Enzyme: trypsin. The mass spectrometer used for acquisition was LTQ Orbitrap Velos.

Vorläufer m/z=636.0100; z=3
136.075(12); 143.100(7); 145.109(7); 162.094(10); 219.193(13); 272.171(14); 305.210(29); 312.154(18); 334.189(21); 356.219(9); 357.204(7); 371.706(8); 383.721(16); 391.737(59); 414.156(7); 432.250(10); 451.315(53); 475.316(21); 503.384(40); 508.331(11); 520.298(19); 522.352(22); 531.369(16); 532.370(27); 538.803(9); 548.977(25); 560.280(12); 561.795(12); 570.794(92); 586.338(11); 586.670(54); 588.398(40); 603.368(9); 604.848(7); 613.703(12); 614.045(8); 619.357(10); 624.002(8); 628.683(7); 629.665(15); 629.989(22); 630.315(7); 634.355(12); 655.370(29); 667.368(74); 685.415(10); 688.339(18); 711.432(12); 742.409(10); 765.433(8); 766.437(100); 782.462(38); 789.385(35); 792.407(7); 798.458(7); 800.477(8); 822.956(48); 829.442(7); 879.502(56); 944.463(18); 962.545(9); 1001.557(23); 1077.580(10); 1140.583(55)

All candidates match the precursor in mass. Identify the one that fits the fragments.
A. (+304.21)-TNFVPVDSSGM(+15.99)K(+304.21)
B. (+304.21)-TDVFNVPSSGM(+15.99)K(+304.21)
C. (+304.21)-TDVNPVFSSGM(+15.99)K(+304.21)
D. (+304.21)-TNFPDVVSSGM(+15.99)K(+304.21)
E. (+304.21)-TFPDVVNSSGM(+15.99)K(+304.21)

A

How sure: near certain
Assigned peaks:
m/z 305.210: intact tag
m/z 312.154: PVD internal
m/z 371.706: y4 2+
m/z 451.315: y1
m/z 520.298: b2
m/z 561.795: y8-H2O 2+
m/z 570.794: y8 2+
m/z 655.370: y3
m/z 667.368: b3
m/z 742.409: y4
m/z 765.433: y5-CH4SO
m/z 766.437: b4
m/z 829.442: y5
m/z 944.463: y6
m/z 962.545: b6
m/z 1077.580: b7
m/z 1140.583: y8